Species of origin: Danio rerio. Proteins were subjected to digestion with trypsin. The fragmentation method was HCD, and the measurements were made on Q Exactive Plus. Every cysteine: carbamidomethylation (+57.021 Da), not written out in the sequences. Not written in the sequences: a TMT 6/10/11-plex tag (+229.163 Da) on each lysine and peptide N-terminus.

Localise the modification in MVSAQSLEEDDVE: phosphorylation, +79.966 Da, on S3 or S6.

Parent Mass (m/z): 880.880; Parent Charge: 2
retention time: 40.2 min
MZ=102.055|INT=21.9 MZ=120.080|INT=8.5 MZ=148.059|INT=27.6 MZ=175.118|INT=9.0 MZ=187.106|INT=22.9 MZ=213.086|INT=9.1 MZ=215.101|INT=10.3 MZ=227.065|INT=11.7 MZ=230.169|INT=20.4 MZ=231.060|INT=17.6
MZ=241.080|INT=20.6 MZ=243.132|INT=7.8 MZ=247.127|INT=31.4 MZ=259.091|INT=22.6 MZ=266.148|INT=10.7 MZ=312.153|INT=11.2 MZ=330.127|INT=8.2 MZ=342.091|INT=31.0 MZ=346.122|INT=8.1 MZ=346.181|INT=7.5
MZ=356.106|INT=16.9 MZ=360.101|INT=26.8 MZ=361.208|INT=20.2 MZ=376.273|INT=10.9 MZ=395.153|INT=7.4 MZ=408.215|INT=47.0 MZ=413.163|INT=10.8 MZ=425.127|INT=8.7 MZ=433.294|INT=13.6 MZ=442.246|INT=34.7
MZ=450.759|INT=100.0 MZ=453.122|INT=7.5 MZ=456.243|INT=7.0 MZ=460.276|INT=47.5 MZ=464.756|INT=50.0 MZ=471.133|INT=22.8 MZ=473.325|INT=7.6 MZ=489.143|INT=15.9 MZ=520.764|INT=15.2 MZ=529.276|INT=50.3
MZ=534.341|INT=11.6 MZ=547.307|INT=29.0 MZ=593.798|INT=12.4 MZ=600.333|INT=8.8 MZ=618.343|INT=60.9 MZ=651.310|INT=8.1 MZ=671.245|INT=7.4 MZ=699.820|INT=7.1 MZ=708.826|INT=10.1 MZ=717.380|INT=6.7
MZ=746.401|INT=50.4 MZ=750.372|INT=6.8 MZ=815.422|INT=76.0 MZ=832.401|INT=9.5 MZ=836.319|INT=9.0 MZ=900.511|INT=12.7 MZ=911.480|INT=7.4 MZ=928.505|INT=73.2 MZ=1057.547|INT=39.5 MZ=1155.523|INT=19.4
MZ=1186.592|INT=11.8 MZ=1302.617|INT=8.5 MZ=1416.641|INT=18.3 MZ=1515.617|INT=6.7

Supporting ion data: b3 at 547.307, b4 at 618.343 and b5 at 746.401. Fit: S6, not S3. Localized to S6: MVSAQS[+79.9663]LEEDDVE.

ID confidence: high, 99%
Annotation:
* 102.055 = Imm-E
* 148.059 = y1
* 230.169 = intact tag
* 247.127 = y2
* 330.127 = DDV internal
* 342.091 = EDD-H2O internal
* 360.101 = EDD internal
* 361.208 = b1
* 460.276 = b2
* 489.143 = EEDD internal
* 547.307 = b3
* 600.333 = b4-H2O
* 618.343 = b4
* 746.401 = b5
* 815.422 = b6-H3PO4
* 928.505 = b7-H3PO4
* 1057.547 = b8-H3PO4
* 1155.523 = b8
* 1186.592 = b9-H3PO4
* 1416.641 = b11-H3PO4